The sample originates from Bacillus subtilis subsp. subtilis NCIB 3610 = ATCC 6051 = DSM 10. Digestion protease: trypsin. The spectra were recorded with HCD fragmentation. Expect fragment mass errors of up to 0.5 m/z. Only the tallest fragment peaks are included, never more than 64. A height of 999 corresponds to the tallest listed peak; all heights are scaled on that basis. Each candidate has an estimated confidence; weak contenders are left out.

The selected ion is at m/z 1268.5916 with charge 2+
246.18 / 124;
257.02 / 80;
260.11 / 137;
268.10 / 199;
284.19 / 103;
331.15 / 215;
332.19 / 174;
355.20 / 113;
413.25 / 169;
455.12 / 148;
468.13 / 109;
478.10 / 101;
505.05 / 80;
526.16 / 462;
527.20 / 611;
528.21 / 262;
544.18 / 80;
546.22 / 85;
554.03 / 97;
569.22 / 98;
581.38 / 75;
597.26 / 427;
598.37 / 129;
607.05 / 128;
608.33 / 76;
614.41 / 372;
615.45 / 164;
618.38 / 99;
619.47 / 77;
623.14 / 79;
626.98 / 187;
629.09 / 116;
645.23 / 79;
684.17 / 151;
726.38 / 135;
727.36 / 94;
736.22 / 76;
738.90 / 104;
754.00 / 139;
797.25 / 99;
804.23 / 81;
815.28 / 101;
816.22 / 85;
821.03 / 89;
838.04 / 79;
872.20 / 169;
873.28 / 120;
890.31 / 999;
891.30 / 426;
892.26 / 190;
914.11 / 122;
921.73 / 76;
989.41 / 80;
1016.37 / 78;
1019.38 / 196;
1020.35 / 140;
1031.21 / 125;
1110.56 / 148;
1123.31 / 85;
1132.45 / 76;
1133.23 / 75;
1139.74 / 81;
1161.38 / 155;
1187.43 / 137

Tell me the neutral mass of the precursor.
Mass (neutral) 2535.169 Da, computed as (m/z − 1.00728) × 2.

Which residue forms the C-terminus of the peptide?
K, lysine.

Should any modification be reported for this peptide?
Nope.

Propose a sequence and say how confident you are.
1) TSEHAASMGGSQIFLEPGEEMTVK [99%]

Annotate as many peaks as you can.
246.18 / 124 y2;
257.02 / 80 none;
260.11 / 137 none;
268.10 / 199 none;
284.19 / 103 none;
331.15 / 215 none;
332.19 / 174 none;
355.20 / 113 none;
413.25 / 169 none;
455.12 / 148 b4;
468.13 / 109 none;
478.10 / 101 y4;
505.05 / 80 none;
526.16 / 462 b5;
527.20 / 611 none;
528.21 / 262 none;
544.18 / 80 none;
546.22 / 85 none;
554.03 / 97 none;
569.22 / 98 a6;
581.38 / 75 none;
597.26 / 427 b6;
598.37 / 129 b6+i;
607.05 / 128 none;
608.33 / 76 none;
614.41 / 372 none;
615.45 / 164 none;
618.38 / 99 none;
619.47 / 77 none;
623.14 / 79 none;
626.98 / 187 none;
629.09 / 116 none;
645.23 / 79 none;
684.17 / 151 b7;
726.38 / 135 none;
727.36 / 94 none;
736.22 / 76 y6;
738.90 / 104 none;
754.00 / 139 none;
797.25 / 99 b8-H2O;
804.23 / 81 none;
815.28 / 101 b8;
816.22 / 85 none;
821.03 / 89 none;
838.04 / 79 none;
872.20 / 169 b9;
873.28 / 120 none;
890.31 / 999 y8;
891.30 / 426 y8+i;
892.26 / 190 none;
914.11 / 122 none;
921.73 / 76 none;
989.41 / 80 none;
1016.37 / 78 b11;
1019.38 / 196 y9;
1020.35 / 140 y9+i;
1031.21 / 125 none;
1110.56 / 148 none;
1123.31 / 85 none;
1132.45 / 76 y10;
1133.23 / 75 none;
1139.74 / 81 none;
1161.38 / 155 none;
1187.43 / 137 none

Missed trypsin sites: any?
Missed cleavages: none.

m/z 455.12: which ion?
The signal at m/z 455.12 corresponds to b4, namely the first 4 residues (TSEH), charge 1+.

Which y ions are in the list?
y2, y4, y6, y8, y9 and y10.